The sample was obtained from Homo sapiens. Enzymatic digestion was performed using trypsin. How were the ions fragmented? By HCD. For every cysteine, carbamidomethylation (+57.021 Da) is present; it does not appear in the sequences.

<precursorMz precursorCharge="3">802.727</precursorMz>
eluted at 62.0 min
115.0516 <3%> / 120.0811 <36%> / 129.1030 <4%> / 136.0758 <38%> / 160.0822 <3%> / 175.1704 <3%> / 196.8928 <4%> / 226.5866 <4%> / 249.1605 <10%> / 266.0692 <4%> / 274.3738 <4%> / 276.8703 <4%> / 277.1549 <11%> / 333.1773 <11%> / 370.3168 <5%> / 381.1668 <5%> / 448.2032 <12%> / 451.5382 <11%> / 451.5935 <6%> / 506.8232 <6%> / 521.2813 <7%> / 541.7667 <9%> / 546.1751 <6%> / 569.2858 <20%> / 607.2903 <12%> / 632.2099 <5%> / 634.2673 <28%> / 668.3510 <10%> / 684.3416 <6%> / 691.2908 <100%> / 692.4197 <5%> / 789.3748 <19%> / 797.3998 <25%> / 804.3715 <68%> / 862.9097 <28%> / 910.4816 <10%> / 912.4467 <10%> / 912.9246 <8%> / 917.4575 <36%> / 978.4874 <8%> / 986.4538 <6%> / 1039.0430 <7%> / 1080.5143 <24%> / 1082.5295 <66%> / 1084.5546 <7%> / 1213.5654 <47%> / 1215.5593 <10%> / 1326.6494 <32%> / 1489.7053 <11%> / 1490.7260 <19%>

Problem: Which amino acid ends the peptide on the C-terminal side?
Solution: K, that is, lysine.

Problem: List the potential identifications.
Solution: HNFGIVEIDGMLYILGGEDGEK [99%]

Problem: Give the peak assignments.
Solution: 691.2908 [y7] | 804.3715 [y8] | 1082.5295 [b10] | 1213.5654 [b11] | 136.0758 [Imm-Y] | 917.4575 [y9] | 120.0811 [Imm-F] | 1326.6494 [b12] | 634.2673 [y6] | 797.3998 [b7] | 1080.5143 [y10] | 569.2858 [b5] | 607.2903 [b11++] | 448.2032 [y4] | 1489.7053 [b13] | 277.1549 [int LY] | 333.1773 [y3] | 668.3510 [b6] | 910.4816 [b8] | 249.1605 [int LY-CO] | 541.7667 [b10++] | 521.2813 [int MLYI] | 381.1668 [b3-H2O] | 129.1030 [y1-H2O] | 115.0516 [int GG]

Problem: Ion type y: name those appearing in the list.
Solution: y3, y4, y6, y7, y8, y9 and y10.